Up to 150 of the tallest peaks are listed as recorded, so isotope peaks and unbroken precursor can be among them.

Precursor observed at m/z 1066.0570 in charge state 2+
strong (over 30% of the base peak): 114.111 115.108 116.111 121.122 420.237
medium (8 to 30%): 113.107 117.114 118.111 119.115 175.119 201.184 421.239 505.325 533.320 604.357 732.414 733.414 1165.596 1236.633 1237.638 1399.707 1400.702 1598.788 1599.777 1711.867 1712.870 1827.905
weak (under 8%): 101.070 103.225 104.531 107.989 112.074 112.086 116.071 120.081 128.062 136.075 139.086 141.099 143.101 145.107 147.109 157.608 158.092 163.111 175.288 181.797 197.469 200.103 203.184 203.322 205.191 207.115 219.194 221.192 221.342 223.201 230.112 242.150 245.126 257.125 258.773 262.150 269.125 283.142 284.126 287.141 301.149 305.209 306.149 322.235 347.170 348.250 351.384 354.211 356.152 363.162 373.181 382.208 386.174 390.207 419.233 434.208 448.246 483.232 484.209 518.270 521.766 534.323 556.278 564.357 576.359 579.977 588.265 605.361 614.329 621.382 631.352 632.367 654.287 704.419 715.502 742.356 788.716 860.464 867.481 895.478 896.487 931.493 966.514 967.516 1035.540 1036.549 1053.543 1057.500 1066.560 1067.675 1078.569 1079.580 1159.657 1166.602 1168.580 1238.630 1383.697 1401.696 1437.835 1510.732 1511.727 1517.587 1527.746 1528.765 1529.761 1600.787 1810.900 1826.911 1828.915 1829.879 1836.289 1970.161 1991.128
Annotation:
| m/z | ion |
|---|---|
| 175.119 | y1 |
| 262.150 | y2 |
| 390.207 | y3 |
| 518.270 | y4 |
| 631.352 | y5 |
| 860.464 | y7 |
| 931.493 | y8 |
| 1078.569 | y9 |
| 1165.596 | y10 |
| 1236.633 | y11 |
| 1527.746 | y13 |
| 1598.788 | y14 |
| 1711.867 | y15 |
| 420.237 | b1 |
| 533.320 | b2 |
| 604.357 | b3 |
| 732.414 | b4 |
| 895.478 | b5 |
| 966.514 | b6 |
| 1053.543 | b7 |
| 1399.707 | b10 |
| 158.092 | y1-NH3 |
| 245.126 | y2-NH3 |
| 373.181 | y3-NH3 |
| 614.329 | y5-NH3 |
| 1510.732 | y13-NH3 |
| 1035.540 | b7-H2O |
| 505.325 | a2 |
| 576.359 | a3 |
| 704.419 | a4 |
| 867.481 | a5 |
| 200.103 | internal AQ |
| 230.112 | internal QT |
| 242.150 | internal LQ |
| 257.125 | internal QQ |
| 301.149 | internal AQT |
| 347.170 | internal FAQ |
| 363.162 | internal AQY |
| 101.070 | imm. Q |
| 112.086 | imm. R-NH3 |
| 136.075 | imm. Y |
| 305.209 | tag ion |
| 113.107 | reporter |
| 114.111 | reporter |
| 115.108 | reporter |
| 116.111 | reporter |
| 117.114 | reporter |
| 118.111 | reporter |
| 119.115 | reporter |
| 121.122 | reporter |
| 421.239 | b1 M+1 |
| 534.323 | b2 M+1 |
| 605.361 | b3 M+1 |
| 733.414 | b4 M+1 |
| 896.487 | b5 M+1 |
| 967.516 | b6 M+1 |
| 1036.549 | b7-H2O M+1 |
| 1079.580 | y9 M+1 |
| 1166.602 | y10 M+1 |
| 1237.638 | y11 M+1 |
| 1400.702 | b10 M+1 |
| 1401.696 | b10 M+2 |
| 1511.727 | y13-NH3 M+1 |
| 1712.870 | y15 M+1 |
Match: [+304.2054]-DLAQYASFAQTLQQSR
Confidence: 99%
Next best: n/a
Modified residues: an iTRAQ 8-plex tag on the N-terminus | Molecular formula: C86[13C]7H147N26[15N]O30 | Explained intensity: 78% | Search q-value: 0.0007 | Source protein: Cell division cycle protein 48 (hCdc48, B5Y3R0) | Position in protein: 751-766 | Residues whose order the peaks leave open: none

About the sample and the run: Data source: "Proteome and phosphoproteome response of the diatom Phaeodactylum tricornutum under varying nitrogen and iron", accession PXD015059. The sample originates from Phaeodactylum tricornutum. The sample: material: cells. Proteolytic enzyme: trypsin. MS instrument: LTQ Orbitrap Velos.